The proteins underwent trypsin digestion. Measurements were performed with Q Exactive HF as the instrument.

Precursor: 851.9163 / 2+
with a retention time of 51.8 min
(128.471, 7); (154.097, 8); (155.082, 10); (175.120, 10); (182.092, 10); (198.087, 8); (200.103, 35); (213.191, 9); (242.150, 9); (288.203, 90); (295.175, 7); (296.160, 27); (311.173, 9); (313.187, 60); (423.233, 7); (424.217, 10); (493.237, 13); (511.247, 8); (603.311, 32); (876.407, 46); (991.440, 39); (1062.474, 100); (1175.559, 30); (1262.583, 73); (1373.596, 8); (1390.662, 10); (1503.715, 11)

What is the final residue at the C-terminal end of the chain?
The residue is arginine (R).

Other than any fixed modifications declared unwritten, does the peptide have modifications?
Nope.

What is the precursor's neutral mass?
1701.818 Da, from (m/z − 1.00728) × 2.

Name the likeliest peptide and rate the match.
1. QALQSIADGTDAEDLR, confident, 99%

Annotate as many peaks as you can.
1062.474 is y10, 288.203 is y2, 1262.583 is y12, 313.187 is b3, 876.407 is y8, 991.440 is y9, 200.103 is b2, 603.311 is y5, 1175.559 is y11, 296.160 is b3-NH3, 1503.715 is y14, 424.217 is b4-NH3, 1390.662 is y13, 175.120 is y1, 182.092 is b2-H2O, 242.150 is int(LQ), 511.247 is b5-NH3, 1373.596 is y13-NH3, 295.175 is b3-H2O, 423.233 is b4-H2O

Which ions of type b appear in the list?
b2 and b3.

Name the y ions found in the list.
y1, y2, y5, y8, y9, y10, y11, y12, y13 and y14.